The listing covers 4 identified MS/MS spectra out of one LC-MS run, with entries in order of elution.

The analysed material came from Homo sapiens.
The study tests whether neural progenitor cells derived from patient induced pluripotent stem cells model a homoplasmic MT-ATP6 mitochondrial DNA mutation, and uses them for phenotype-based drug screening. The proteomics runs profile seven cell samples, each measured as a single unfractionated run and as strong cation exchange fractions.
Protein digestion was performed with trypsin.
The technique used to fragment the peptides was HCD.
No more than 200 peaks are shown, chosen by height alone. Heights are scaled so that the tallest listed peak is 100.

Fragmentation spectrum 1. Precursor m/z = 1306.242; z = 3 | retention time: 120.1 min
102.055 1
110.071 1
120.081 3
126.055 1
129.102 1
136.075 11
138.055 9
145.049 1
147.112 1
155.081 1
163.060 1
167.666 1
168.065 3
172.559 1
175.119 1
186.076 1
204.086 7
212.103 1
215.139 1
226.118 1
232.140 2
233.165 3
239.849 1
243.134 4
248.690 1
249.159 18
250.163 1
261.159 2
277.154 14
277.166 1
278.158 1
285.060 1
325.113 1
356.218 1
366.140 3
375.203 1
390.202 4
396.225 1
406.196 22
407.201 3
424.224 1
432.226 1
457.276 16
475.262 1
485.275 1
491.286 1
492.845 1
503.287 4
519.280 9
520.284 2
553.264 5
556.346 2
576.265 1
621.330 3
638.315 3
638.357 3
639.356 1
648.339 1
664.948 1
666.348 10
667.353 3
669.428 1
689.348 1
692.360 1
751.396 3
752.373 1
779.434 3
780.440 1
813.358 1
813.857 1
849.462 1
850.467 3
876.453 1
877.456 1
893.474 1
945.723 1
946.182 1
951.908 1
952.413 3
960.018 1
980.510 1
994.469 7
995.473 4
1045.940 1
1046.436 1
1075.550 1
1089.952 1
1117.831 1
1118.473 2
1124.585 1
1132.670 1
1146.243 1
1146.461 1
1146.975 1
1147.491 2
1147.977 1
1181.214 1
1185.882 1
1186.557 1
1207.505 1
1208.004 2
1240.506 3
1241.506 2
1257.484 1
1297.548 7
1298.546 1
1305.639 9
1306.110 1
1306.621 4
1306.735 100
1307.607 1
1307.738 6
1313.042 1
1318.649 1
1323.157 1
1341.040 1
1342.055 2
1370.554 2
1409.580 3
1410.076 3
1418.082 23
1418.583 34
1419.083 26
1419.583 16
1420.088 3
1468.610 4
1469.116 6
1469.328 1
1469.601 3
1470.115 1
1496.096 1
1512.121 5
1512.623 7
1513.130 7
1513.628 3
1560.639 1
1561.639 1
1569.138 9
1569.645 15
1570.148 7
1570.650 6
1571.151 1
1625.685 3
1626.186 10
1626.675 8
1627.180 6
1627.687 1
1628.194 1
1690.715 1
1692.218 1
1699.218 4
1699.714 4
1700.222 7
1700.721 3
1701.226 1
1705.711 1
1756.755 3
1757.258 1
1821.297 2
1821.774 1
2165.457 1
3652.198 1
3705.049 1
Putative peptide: YIELFLNSTPGGGSGMGGSGMGGYGRDGMDNQGGYGSVGR via the M+1 peak
Assignment confidence: good
Elemental formula: C163H247N49O58S3
Theoretical neutral mass: 3914.7047 Da
Protein match: Heterogeneous nuclear ribonucleoprotein H3 (HNRNPH3, P31942)
Interpreted peaks:
- 175.119: y(1)
- 232.140: y(2)
- 475.262: y(5)
- 752.373: y(8)
- 994.469: y(10)
- 1297.548: y(13)
- 813.358: y(16)++
- 951.908: y(19)++
- 1045.940: y(21)++
- 1240.506: y(26)++
- 1341.040: y(29)++
- 1418.082: y(31)++
- 1468.610: y(32)++
- 1512.121: y(33)++
- 1569.138: y(34)++
- 1699.218: y(36)++
- 277.154: b(2)
- 406.196: b(3)
- 519.280: b(4)
- 666.348: b(5)
- 779.434: b(6)
- 893.474: b(7)
- 980.510: b(8)
- 1409.580: y(31)-NH3++
- 1560.639: y(34)-NH3++
- 1690.715: y(36)-NH3++
- 648.339: b(5)-H2O
- 876.453: b(7)-NH3
- 249.159: a(2)
- 491.286: a(4)
- 638.357: a(5)
- 155.081: internal-PG
- 212.103: internal-PGG
- 215.139: internal-IE-CO
- 233.165: internal-LF-CO
- 243.134: internal-IE
- 261.159: internal-LF
- 356.218: internal-IEL
- 375.203: internal-FLN
- 390.202: internal-ELF
- 503.287: internal-IELF
- 102.055: imm. E
- 120.081: imm. F
- 136.075: imm. Y
- 250.163: a(2) isotope
- 278.158: b(2) isotope
- 407.201: b(3) isotope
- 520.284: b(4) isotope
- 639.356: a(5) isotope
- 667.353: b(5) isotope
- 780.440: b(6) isotope
- 813.857: y(16)++ isotope
- 877.456: b(7)-NH3 isotope
- 952.413: y(19)++ isotope
- 995.473: y(10) isotope
- 1046.436: y(21)++ isotope
- 1298.546: y(13) isotope
- 1410.076: y(31)-NH3++ isotope
- 1418.583: y(31)++ isotope
- 1419.083: y(31)++ 2nd isotope
- 1419.583: y(31)++ 3rd isotope
- 1469.116: y(32)++ isotope
- 1512.623: y(33)++ isotope
- 1513.130: y(33)++ 2nd isotope
- 1513.628: y(33)++ 3rd isotope
- 1569.645: y(34)++ isotope
- 1570.148: y(34)++ 2nd isotope
- 1570.650: y(34)++ 3rd isotope
- 1699.714: y(36)++ isotope
- 1700.222: y(36)++ 2nd isotope
- 1700.721: y(36)++ 3rd isotope

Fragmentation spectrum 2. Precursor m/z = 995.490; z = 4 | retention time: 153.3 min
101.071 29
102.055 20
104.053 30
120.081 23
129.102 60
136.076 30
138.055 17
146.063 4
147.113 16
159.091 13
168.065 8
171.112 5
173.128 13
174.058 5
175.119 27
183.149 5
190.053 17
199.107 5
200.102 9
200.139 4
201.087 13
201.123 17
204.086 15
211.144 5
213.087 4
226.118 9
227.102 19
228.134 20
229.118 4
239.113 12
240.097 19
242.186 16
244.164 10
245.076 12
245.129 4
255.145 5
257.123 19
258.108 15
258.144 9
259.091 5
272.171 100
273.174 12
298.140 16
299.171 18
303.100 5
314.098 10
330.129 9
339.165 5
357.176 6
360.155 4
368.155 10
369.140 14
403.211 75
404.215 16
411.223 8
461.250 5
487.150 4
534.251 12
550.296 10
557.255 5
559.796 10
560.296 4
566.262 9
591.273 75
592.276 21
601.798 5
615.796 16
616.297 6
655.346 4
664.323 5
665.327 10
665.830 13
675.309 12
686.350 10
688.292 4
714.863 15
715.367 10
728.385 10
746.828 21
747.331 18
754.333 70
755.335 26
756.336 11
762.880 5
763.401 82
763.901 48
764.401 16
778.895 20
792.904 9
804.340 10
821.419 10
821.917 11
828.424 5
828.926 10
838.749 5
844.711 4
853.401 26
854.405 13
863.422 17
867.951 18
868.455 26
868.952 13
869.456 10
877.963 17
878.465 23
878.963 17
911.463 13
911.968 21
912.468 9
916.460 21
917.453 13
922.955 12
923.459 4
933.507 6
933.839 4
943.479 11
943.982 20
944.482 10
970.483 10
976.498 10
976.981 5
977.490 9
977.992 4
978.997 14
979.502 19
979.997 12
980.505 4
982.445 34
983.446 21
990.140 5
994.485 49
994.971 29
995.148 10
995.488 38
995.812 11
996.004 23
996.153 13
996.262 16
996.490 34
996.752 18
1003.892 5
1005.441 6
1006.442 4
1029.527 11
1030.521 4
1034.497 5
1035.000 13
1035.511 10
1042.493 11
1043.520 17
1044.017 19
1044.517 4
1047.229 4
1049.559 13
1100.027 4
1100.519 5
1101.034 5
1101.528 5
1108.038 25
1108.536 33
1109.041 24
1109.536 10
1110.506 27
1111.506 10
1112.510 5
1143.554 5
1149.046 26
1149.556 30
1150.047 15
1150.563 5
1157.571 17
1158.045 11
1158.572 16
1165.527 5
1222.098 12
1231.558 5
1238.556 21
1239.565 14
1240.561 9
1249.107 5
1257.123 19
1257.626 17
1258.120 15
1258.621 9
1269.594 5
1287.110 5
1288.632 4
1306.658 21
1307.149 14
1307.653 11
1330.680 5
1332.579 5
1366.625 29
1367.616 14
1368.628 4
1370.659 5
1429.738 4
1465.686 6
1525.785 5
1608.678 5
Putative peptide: LKDINKVAEDLESEGLMAEEVQAVQQQEVYGMMPR via the M+1 peak
Assignment confidence: good
Elemental formula: C169H277N45O59S3
Theoretical neutral mass: 3976.9220 Da
Protein match: Spectrin alpha chain, non-erythrocytic 1 (SPTAN1, Q13813)
Interpreted peaks:
- 175.119: y(1)
- 272.171: y(2)
- 403.211: y(3)
- 534.251: y(4)
- 591.273: y(5)
- 754.333: y(6)
- 853.401: y(7)
- 982.445: y(8)
- 1110.506: y(9)
- 1238.556: y(10)
- 1366.625: y(11)
- 1465.686: y(12)
- 242.186: b(2)
- 728.385: b(13)++
- 792.904: b(14)++
- 821.419: b(15)++
- 877.963: b(16)++
- 943.479: b(17)++
- 978.997: b(18)++
- 1043.520: b(19)++
- 1108.038: b(20)++
- 1157.571: b(21)++
- 1257.123: b(23)++
- 1306.658: b(24)++
- 255.145: y(2)-NH3
- 970.483: b(18)-NH3++
- 1035.000: b(19)-NH3++
- 171.112: internal-VA
- 200.102: internal-QA
- 200.139: internal-IN-CO
- 201.087: internal-AE
- 201.123: internal-DI-CO
- 228.134: internal-IN
- 229.118: internal-DI
- 240.097: internal-QE-H2O
- 245.076: internal-ED
- 245.129: internal-LM
- 257.123: internal-QQ
- 258.108: internal-QE
- 259.091: internal-EE
- 299.171: internal-VQA
- 330.129: internal-AEE
- 339.165: internal-EVQ-H2O
- 357.176: internal-EVQ
- 101.071: imm. Q
- 102.055: imm. E
- 104.053: imm. M
- 136.076: imm. Y
- 273.174: y(2) isotope
- 404.215: y(3) isotope
- 592.276: y(5) isotope
- 755.335: y(6) isotope
- 756.336: y(6) 2nd isotope
- 821.917: b(15)++ isotope
- 854.405: y(7) isotope
- 878.465: b(16)++ isotope
- 878.963: b(16)++ 2nd isotope
- 943.982: b(17)++ isotope
- 944.482: b(17)++ 2nd isotope
- 979.502: b(18)++ isotope
- 979.997: b(18)++ 2nd isotope
- 980.505: b(18)++ 3rd isotope
- 983.446: y(8) isotope
- 1044.017: b(19)++ isotope
- 1044.517: b(19)++ 2nd isotope
- 1108.536: b(20)++ isotope
- 1109.041: b(20)++ 2nd isotope
- 1109.536: b(20)++ 3rd isotope
- 1111.506: y(9) isotope
- 1112.510: y(9) 2nd isotope
- 1239.565: y(10) isotope
- 1240.561: y(10) 2nd isotope
- 1257.626: b(23)++ isotope
- 1258.120: b(23)++ 2nd isotope
- 1258.621: b(23)++ 3rd isotope
- 1307.149: b(24)++ isotope
- 1307.653: b(24)++ 2nd isotope

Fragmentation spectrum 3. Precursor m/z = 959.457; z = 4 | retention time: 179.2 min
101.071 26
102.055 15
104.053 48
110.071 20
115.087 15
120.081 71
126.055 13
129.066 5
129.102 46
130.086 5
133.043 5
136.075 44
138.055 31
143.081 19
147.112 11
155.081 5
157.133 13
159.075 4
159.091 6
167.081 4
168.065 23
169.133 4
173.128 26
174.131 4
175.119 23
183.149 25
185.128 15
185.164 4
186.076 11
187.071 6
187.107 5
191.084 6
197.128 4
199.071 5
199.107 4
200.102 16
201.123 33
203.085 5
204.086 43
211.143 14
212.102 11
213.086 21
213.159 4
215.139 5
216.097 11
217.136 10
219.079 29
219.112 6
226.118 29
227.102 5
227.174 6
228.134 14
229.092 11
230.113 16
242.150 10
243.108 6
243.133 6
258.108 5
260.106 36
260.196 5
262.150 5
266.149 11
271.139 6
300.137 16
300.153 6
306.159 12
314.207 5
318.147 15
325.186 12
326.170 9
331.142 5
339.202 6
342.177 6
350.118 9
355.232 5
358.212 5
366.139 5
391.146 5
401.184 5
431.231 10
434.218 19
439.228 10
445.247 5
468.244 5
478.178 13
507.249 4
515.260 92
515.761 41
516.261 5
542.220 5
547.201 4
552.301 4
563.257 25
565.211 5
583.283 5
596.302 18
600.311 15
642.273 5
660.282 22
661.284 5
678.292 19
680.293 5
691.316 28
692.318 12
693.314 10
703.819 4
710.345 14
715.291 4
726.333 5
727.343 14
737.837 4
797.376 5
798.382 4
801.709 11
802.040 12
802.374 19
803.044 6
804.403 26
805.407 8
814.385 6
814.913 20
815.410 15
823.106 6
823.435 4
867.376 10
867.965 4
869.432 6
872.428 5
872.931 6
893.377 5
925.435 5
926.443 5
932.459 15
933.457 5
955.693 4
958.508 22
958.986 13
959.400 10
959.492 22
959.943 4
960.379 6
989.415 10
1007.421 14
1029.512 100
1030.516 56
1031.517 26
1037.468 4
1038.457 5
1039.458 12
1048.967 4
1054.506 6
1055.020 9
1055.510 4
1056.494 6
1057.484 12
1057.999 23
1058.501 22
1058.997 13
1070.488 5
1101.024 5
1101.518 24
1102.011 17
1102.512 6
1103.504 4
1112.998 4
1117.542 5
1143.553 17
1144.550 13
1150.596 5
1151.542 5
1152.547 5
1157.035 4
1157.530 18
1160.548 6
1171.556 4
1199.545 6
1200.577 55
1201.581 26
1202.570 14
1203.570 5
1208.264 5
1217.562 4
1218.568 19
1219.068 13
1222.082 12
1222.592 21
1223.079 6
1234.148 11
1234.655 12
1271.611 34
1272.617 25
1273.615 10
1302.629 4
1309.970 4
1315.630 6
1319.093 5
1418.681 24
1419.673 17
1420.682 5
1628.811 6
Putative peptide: SMMQSLSQNPDLAAQMMLNNPLFAGNPQLQEQMR via the M+1 peak
Assignment confidence: good
Elemental formula: C160H261N47O52S5
Theoretical neutral mass: 3832.7827 Da
Protein match: Ubiquilin-1 (UBQLN1, Q9UMX0)
Interpreted peaks:
- 175.119: y(1)
- 306.159: y(2)
- 434.218: y(3)
- 563.257: y(4)
- 691.316: y(5)
- 804.403: y(6)
- 932.459: y(7)
- 1029.512: y(8)
- 515.260: y(8)++
- 1143.553: y(9)
- 1200.577: y(10)
- 1271.611: y(11)
- 1418.681: y(12)
- 1628.811: y(14)
- 814.913: y(14)++
- 219.079: b(2)
- 350.118: b(3)
- 478.178: b(4)
- 565.211: b(5)
- 678.292: b(6)
- 893.377: b(8)
- 1007.421: b(9)
- 1171.556: y(20)-H2O++
- 547.201: b(5)-H2O
- 660.282: b(6)-H2O
- 989.415: b(9)-H2O
- 191.084: a(2)
- 115.087: internal-AA-CO
- 129.066: internal-AG
- 143.081: internal-AA
- 157.133: internal-LA-CO
- 173.128: internal-SL-CO
- 183.149: internal-PL-CO
- 185.128: internal-LA
- 200.102: internal-AQ
- 201.123: internal-SL
- 211.143: internal-PL
- 212.102: internal-NP
- 213.086: internal-PD
- 216.097: internal-QS
- 219.112: internal-FA
- 226.118: internal-PQ
- 228.134: internal-LN
- 229.092: internal-NN
- 230.113: internal-QE-CO
- 242.150: internal-QL
- 243.108: internal-QN
- 258.108: internal-QE
- 260.106: internal-MQ
- 271.139: internal-AAQ
- 300.153: internal-DLA
- 325.186: internal-NPL
- 326.170: internal-PDL
- 331.142: internal-AQM
- 339.202: internal-PQL
- 342.177: internal-LNN
- 358.212: internal-PLF
- 391.146: internal-MMQ
- 439.228: internal-LNNP
- 468.244: internal-PDLAA
- 596.302: internal-PQLQE
- 600.311: internal-PLFAGN
- 101.071: imm. Q
- 102.055: imm. E
- 104.053: imm. M
- 120.081: imm. F
- 174.131: internal-SL-CO isotope
- 515.761: y(8)++ isotope
- 516.261: y(8)++ 2nd isotope
- 661.284: b(6)-H2O isotope
- 692.318: y(5) isotope
- 805.407: y(6) isotope
- 815.410: y(14)++ isotope
- 933.457: y(7) isotope
- 1030.516: y(8) isotope
- 1031.517: y(8) 2nd isotope
- 1144.550: y(9) isotope
- 1201.581: y(10) isotope
- 1272.617: y(11) isotope
- 1273.615: y(11) 2nd isotope
- 1419.673: y(12) isotope
- 1420.682: y(12) 2nd isotope

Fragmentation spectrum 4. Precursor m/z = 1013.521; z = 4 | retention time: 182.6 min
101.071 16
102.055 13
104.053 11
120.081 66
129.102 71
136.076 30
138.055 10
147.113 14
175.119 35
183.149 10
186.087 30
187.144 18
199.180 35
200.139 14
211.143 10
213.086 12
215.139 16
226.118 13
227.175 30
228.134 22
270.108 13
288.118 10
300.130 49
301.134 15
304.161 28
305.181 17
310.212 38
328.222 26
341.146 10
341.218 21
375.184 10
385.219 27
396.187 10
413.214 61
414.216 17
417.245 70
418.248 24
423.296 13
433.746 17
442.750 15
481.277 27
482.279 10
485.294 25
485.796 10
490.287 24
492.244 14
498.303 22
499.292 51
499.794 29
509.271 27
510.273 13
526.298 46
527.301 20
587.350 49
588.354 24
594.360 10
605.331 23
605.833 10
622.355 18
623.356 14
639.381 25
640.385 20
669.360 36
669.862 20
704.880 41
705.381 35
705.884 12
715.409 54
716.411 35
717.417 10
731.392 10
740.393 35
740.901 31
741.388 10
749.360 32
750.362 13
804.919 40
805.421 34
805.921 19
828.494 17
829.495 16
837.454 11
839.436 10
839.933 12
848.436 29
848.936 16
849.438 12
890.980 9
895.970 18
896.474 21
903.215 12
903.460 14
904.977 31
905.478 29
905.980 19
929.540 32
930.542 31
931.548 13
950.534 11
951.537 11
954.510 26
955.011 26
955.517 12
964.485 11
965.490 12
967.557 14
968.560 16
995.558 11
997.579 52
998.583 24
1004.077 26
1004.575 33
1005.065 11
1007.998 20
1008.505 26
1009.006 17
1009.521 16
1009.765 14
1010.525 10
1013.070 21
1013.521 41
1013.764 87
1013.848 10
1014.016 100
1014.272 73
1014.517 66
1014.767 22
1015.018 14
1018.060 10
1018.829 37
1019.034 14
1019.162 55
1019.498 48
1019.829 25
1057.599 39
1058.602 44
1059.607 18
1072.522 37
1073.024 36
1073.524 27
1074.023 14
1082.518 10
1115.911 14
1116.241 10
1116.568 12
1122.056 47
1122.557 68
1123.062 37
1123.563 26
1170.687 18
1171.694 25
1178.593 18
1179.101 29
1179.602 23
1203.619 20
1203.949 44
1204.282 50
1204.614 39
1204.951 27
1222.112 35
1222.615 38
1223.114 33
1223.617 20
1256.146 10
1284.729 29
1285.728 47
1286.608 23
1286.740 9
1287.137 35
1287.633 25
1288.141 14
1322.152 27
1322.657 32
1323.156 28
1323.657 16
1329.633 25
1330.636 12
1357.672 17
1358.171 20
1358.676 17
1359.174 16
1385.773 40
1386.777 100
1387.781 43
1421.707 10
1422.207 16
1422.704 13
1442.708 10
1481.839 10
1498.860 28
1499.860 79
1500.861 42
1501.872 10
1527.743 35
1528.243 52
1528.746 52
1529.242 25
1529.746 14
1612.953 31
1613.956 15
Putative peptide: KRTGPAATTLPDGAAAESLVESSEVAVIGFFKDVESDSAK
Assignment confidence: good
Elemental formula: C176H284N46O63
Theoretical neutral mass: 4050.0433 Da
Protein match: Protein disulfide-isomerase (P4HB, P07237)
Interpreted peaks:
- 147.113: y(1)
- 305.181: y(3)
- 1329.633: y(12)
- 1442.708: y(13)
- 964.485: y(18)++
- 1007.998: y(19)++
- 1072.522: y(20)++
- 1122.056: y(21)++
- 1178.593: y(22)++
- 1222.112: y(23)++
- 1322.152: y(25)++
- 1357.672: y(26)++
- 1421.707: y(28)++
- 1527.743: y(30)++
- 1018.829: y(30)+++
- 442.750: b(9)++
- 997.579: b(10)
- 499.292: b(10)++
- 605.331: b(12)++
- 669.360: b(14)++
- 704.880: b(15)++
- 740.393: b(16)++
- 804.919: b(17)++
- 848.436: b(18)++
- 904.977: b(19)++
- 954.510: b(20)++
- 1019.034: b(21)++
- 129.102: y(1)-H2O
- 200.139: y(2)-H2O
- 433.746: b(9)-H2O++
- 490.287: b(10)-H2O++
- 731.392: b(16)-H2O++
- 839.436: b(18)-H2O++
- 895.970: b(19)-H2O++
- 1013.521: precursor++++
- 226.118: internal-GPA
- 270.108: internal-PDG
- 288.118: internal-AES
- 341.146: internal-PDGA
- 341.218: internal-AVIG
- 102.055: imm. E
- 120.081: imm. F
- 499.794: b(10)++ isotope
- 605.833: b(12)++ isotope
- 669.862: b(14)++ isotope
- 705.381: b(15)++ isotope
- 705.884: b(15)++ 2nd isotope
- 740.901: b(16)++ isotope
- 805.421: b(17)++ isotope
- 805.921: b(17)++ 2nd isotope
- 839.933: b(18)-H2O++ isotope
- 848.936: b(18)++ isotope
- 849.438: b(18)++ 2nd isotope
- 896.474: b(19)-H2O++ isotope
- 905.478: b(19)++ isotope
- 905.980: b(19)++ 2nd isotope
- 955.011: b(20)++ isotope
- 955.517: b(20)++ 2nd isotope
- 998.583: b(10) isotope
- 1008.505: y(19)++ isotope
- 1009.006: y(19)++ 2nd isotope
- 1013.764: precursor++++ isotope
- 1014.016: precursor++++ 2nd isotope
- 1014.272: precursor++++ 3rd isotope
- 1019.162: y(30)+++ isotope
- 1019.498: y(30)+++ 2nd isotope
- 1019.829: y(30)+++ 3rd isotope
- 1073.024: y(20)++ isotope
- 1073.524: y(20)++ 2nd isotope
- 1074.023: y(20)++ 3rd isotope
- 1122.557: y(21)++ isotope
- 1123.062: y(21)++ 2nd isotope
- 1123.563: y(21)++ 3rd isotope
- 1179.101: y(22)++ isotope
- 1179.602: y(22)++ 2nd isotope
- 1222.615: y(23)++ isotope
- 1223.114: y(23)++ 2nd isotope
- 1223.617: y(23)++ 3rd isotope
- 1322.657: y(25)++ isotope
- 1323.156: y(25)++ 2nd isotope
- 1323.657: y(25)++ 3rd isotope
- 1330.636: y(12) isotope
- 1358.171: y(26)++ isotope
- 1358.676: y(26)++ 2nd isotope
- 1359.174: y(26)++ 3rd isotope
- 1422.207: y(28)++ isotope
- 1422.704: y(28)++ 2nd isotope
- 1528.243: y(30)++ isotope
- 1528.746: y(30)++ 2nd isotope
- 1529.242: y(30)++ 3rd isotope